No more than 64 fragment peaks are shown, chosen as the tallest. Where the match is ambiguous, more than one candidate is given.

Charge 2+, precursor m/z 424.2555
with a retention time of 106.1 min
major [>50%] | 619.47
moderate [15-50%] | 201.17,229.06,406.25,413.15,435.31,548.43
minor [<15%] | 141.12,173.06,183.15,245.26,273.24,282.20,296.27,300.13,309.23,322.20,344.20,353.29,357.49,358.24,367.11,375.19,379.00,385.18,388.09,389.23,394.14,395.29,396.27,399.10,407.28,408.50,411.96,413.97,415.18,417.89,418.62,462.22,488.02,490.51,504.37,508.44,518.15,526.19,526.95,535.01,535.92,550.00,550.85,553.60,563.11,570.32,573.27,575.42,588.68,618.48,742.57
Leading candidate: DIALIFR, probability 99%
Molecular formula: C40H66N10O10
Monoisotopic mass: 846.4963 Da
Matched intensity: 63%
Precursor neutral mass: 846.496 Da
Residues the ladder does not order: D1-I2, F6-R7
Ions assigned:
* 619.47 = y5
* 201.17 = a2
* 435.31 = y3
* 229.06 = b2
* 548.43 = y4
* 413.15 = b4
* 322.20 = y2
* 526.19 = b5
* 300.13 = b3
* 415.18 = precursor-18^2
* 413.97 = b4 M+1
* 385.18 = a4

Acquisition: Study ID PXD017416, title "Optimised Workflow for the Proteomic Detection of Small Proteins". The sample comes from Bacillus subtilis subsp. subtilis str. 168. Sample conditions: strain: 168 trp+; material: cells; extract: trypsin digest; method: LTQ Orbitrap Elite, CID. Protease: trypsin. Fragmentation method: CID. Fragments were measured at unit resolution, so match them within 0.5 m/z.